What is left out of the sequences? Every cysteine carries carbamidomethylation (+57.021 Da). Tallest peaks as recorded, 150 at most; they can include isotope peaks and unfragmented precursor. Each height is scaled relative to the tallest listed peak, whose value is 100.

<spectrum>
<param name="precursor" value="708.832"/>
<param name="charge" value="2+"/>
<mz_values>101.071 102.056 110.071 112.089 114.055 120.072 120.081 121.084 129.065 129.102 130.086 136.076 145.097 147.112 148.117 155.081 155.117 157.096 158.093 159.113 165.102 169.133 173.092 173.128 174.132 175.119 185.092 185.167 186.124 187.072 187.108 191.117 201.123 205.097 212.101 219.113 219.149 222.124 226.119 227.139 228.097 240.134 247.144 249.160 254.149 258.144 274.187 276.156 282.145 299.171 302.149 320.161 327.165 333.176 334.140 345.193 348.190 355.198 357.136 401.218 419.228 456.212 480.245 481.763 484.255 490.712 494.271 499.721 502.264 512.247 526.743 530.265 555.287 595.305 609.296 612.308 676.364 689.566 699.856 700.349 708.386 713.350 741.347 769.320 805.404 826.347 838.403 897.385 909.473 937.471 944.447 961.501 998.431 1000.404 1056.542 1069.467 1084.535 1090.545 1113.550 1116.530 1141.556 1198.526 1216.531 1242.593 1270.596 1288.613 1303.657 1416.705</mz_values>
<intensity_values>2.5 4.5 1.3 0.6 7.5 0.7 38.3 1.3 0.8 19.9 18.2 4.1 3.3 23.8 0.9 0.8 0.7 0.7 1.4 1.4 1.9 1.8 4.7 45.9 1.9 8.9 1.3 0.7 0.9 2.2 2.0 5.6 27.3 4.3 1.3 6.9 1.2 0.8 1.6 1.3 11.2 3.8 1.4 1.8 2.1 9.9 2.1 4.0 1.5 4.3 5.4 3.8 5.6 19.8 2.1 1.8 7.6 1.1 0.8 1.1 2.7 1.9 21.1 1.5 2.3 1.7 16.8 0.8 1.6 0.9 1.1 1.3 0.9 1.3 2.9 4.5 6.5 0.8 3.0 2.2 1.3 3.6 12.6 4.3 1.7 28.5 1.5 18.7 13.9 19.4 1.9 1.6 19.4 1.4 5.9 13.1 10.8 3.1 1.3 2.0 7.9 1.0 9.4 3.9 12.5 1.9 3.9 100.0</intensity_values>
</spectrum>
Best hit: unassigned

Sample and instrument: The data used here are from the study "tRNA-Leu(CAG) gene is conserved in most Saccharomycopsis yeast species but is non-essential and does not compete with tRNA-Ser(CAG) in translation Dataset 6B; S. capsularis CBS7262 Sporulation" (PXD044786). Sample from Saccharomycopsis capsularis. Sample details: strain: CBS7262; material: cells; treatment: sporulation conditions; medium: YM agar; time: 24 days at 25°C. The proteins had been digested by trypsin. Tandem mass spectra were obtained on Q Exactive. Fragment peaks have been charge-reduced to 1+ wherever their charge could be determined.